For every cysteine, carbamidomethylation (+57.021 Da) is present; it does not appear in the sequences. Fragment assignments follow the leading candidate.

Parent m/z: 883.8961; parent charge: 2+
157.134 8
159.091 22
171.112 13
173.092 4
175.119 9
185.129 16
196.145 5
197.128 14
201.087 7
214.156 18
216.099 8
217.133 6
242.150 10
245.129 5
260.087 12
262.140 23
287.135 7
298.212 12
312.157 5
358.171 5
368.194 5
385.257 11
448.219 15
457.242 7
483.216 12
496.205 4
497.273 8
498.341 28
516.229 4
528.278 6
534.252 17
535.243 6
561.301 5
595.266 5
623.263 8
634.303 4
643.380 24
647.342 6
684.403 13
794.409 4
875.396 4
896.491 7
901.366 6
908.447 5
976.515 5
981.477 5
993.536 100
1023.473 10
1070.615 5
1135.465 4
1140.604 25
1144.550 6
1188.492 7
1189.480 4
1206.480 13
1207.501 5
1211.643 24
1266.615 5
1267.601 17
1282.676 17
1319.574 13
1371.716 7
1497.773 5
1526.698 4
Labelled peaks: imm W = 159.091; a2+ = 173.092; b2+ = 201.087; y2+ = 262.140; y3+ = 448.219; y4+ = 561.301; a6+ = 595.266; b6+ = 623.263; p-NH3++ = 875.396; b8+ = 901.366; y8+ = 981.477; b10+ = 1135.465; y9+ = 1144.550; b11-H2O+ = 1188.492; b11+ = 1206.480; b12+ = 1319.574
Best candidate: AEMGPHYDFSALWDK [high, 99%]
Modifications: none; Chemical formula: C81H111N19O24S; Explained intensity: 21%; Source protein: Dienelactone hydrolase (Carboxymethylenebutenolidase) (Rmet_3321, Q1LI33); Location: 228-242; Precursor neutral mass: 1765.778 Da; Residues the ladder does not order: A1-E2, M3-H6, F9-S10, D14-K15
Probable co-eluting peptide: VAVSQAAFPPDADIPLR/2 at m/z 883.97, with b2+ = 171.112; y1+ = 175.119; y3+ = 385.257; y4+ = 498.341; y6+ = 684.403; y8+ = 896.491; y9+ = 993.536; y10+ = 1140.604; y11+ = 1211.643; y12+ = 1282.676; y14+ = 1497.773

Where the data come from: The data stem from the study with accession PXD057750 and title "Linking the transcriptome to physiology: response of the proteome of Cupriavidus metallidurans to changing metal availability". The sample is from Cupriavidus metallidurans CH34. Sample conditions: medium: Tris-buffered mineral salt medium with sodium gluconate. The protease used was trypsin. For these measurements the instrument was Orbitrap Exploris 480 and fragmentation was done by HCD.